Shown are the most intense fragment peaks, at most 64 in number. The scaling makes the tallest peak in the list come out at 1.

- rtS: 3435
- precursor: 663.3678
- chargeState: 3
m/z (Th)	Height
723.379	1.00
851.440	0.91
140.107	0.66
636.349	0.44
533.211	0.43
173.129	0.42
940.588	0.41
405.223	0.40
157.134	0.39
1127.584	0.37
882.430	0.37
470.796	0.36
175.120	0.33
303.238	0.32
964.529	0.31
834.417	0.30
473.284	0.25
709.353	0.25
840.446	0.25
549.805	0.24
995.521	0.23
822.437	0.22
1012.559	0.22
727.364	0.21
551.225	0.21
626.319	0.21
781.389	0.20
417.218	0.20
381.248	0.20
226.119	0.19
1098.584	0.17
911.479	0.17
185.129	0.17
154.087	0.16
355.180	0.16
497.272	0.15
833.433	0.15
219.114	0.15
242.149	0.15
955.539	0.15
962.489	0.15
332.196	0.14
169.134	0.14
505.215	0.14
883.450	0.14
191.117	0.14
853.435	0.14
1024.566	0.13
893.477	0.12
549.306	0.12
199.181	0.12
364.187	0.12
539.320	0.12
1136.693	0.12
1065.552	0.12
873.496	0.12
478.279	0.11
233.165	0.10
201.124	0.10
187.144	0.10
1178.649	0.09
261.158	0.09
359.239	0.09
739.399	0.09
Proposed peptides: {"ALPQSK[Propionyl]ETLLQSYNK[Propionyl]R": 0.90}
Mods: propionylation on K6 and propionylation on K15
Chemical formula: C88H146N24O28
Error: +3.9 ppm
Intensity explained: 39%
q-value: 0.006
Observed mass: 1987.082 Da
Interpreted peaks: [(723.379, "y5"), (851.440, "y6"), (636.349, "y4"), (157.134, "a2"), (175.120, "y1"), (964.529, "y7"), (834.417, "y6-17"), (473.284, "y3"), (727.364, "internal PQSK[Propionyl]ET"), (626.319, "internal PQSK[Propionyl]E"), (417.218, "y6-18^2"), (911.479, "b8"), (185.129, "b2"), (497.272, "b5"), (833.433, "y6-18"), (332.196, "b6-18^2"), (1024.566, "b9"), (893.477, "b8-18"), (1178.649, "y9"), (359.239, "y2")]

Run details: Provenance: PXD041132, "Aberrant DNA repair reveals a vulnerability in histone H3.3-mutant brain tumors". The origin of the sample is Homo sapiens. Conditions of this sample: strain: U2OS; material: cells (histone gel bands from total extract). Digest: trypsin. Which instrument and fragmentation? Q Exactive HF and HCD.